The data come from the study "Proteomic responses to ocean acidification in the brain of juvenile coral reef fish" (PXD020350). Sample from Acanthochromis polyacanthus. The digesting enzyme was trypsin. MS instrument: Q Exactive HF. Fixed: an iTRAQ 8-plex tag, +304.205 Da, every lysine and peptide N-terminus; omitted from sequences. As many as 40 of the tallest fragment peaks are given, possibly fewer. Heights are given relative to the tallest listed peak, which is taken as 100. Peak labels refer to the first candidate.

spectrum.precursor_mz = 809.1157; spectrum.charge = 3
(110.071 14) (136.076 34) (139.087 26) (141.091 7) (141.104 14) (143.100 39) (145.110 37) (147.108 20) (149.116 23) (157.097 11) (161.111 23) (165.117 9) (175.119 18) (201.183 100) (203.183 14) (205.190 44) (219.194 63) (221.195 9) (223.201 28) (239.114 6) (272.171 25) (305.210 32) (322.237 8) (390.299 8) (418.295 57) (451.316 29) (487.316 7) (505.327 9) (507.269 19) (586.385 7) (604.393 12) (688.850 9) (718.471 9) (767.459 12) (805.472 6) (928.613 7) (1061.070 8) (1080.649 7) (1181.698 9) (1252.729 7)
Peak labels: 175.119 [y1+], 272.171 [y2+], 1080.649 [y7+], 1181.698 [y8+], 1252.729 [y9+], 418.295 [b1+], 505.327 [b2+], 604.393 [b3+], 767.459 [b4+], 487.316 [b2-H2O+], 586.385 [b3-H2O+], 390.299 [a1+], 136.076 [immonium Y], 305.210 [tag ion]
Putative IDs: {"ISVYYNEATGGKYVPR": "confident, 99%"}
Precursor error: -0.4 ppm | Matched intensity: 29% | Measured neutral mass: 2424.325 Da | Stretches of unproven order: Y5-E7, G10-V14